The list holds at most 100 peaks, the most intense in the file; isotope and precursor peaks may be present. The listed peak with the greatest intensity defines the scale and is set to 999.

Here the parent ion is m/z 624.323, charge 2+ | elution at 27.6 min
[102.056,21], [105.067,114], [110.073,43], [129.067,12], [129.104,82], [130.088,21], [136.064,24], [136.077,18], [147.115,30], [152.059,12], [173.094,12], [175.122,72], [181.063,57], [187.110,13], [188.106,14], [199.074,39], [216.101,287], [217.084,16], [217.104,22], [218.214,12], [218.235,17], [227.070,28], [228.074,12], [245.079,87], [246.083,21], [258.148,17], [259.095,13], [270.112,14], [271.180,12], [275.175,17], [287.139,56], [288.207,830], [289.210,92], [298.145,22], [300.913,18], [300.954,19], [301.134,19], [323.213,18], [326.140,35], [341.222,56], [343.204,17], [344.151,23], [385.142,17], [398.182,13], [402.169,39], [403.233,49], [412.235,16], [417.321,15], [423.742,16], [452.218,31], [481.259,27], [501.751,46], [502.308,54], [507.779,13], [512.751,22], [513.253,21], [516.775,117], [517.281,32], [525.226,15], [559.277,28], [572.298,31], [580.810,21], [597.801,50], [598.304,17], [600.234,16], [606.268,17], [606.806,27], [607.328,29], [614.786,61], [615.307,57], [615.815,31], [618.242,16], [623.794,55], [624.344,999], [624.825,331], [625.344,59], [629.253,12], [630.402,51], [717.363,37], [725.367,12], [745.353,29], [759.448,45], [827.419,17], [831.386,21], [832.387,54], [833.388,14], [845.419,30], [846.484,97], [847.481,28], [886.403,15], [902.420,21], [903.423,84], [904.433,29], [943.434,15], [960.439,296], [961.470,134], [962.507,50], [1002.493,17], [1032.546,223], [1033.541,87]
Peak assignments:
  175.122 y1 +R
  288.207 y2 +I
  403.233 y3 +D
  502.308 y4 +V
  630.402 y5 +K
  759.448 y6 +E
  846.484 y7 +S
  423.742 y7 2+
  481.259 y8 2+ +D
  1032.546 y9 +A
  516.775 y9 2+
  580.810 y10 2+ +Q
  216.101 b2 +SQ
  287.139 b3 +A
  402.169 b4 +D
  618.242 b6 +SE
  845.419 b8 +KV
  960.439 b9 +D
  271.180 y2-NH3
  572.298 y10-NH3 2+
  199.074 b2-NH3
  270.112 b3-NH3
  385.142 b4-NH3
  600.234 b6-H2O
  188.106 a2
  217.084 int(SE)
  258.148 int(EK)
  343.204 int(KVD)
  102.056 Imm-E
  217.104 b2 13C
  289.210 y2 13C
  517.281 y9 2+ 13C
  847.481 y7 13C
  1033.541 y9 13C
ID: SQADSEKVDIR (99%)
Modified residues: none
Share of listed intensity explained: 45%
Order not fixed by the main ion series: none

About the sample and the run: The sample: material: bacterial cells; medium: meat simulation medium; time: exponential growth phase. The enzyme used for digestion was trypsin. Instrument used: Q Exactive HF-X. Fragmentation used: HCD.